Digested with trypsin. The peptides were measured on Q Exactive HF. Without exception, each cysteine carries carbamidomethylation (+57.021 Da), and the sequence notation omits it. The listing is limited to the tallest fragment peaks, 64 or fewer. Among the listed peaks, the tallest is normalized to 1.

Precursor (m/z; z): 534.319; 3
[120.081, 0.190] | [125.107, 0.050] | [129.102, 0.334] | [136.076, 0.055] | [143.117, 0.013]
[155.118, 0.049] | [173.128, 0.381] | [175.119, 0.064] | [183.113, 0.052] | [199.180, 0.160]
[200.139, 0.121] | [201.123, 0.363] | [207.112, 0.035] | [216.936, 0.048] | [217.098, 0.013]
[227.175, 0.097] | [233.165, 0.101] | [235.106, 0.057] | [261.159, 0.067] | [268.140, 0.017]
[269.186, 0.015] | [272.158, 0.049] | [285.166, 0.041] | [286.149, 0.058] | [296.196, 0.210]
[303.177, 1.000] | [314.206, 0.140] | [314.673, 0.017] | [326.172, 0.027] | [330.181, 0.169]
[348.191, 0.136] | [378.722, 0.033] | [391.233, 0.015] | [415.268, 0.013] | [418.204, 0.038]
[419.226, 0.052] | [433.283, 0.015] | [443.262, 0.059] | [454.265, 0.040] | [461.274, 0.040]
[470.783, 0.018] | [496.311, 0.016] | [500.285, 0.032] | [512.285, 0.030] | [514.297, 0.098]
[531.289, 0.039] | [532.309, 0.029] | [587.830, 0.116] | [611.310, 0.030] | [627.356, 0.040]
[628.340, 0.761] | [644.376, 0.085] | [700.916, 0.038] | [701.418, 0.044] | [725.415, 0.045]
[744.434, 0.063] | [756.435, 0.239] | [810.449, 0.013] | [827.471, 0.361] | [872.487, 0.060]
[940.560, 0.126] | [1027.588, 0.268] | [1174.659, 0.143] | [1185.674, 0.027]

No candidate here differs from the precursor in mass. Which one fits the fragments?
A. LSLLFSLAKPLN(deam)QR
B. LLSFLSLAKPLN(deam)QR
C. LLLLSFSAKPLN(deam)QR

A fits best. Matched b and y fragment ions: 20 for A, 18 for B and 11 for C.

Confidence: firm, 99%
Matched peaks: 120.081: Imm-F, 173.128: a2, 175.119: y1, 183.113: b2-H2O, 199.180: internal LL-CO, 200.139: internal AK, 201.123: b2, 207.112: internal FS-CO, 217.098: internal FS-H2O, 227.175: internal LL, 233.165: internal LF-CO, 235.106: internal FS, 261.159: internal LF, 272.158: internal SLA, 285.166: y2-H2O, 286.149: y2-NH3, 296.196: b3-H2O, 303.177: y2, 314.206: b3, 314.673: y5^2, 326.172: internal PLN(deam), 330.181: internal LFS-H2O, 348.191: internal LFS, 378.722: y6^2, 418.204: y3, 419.226: internal FSLA, 454.265: internal KPLN(deam), 461.274: internal SLLF, 470.783: y8^2, 514.297: y9^2, 531.289: y4, 587.830: y10^2, 611.310: y5-NH3, 628.340: y5, 644.376: y11^2, 700.916: y12^2, 701.418: y12^2+i, 744.434: y13^2, 756.435: y6, 810.449: y7-NH3, 827.471: y7, 940.560: y8, 1027.588: y9, 1174.659: y10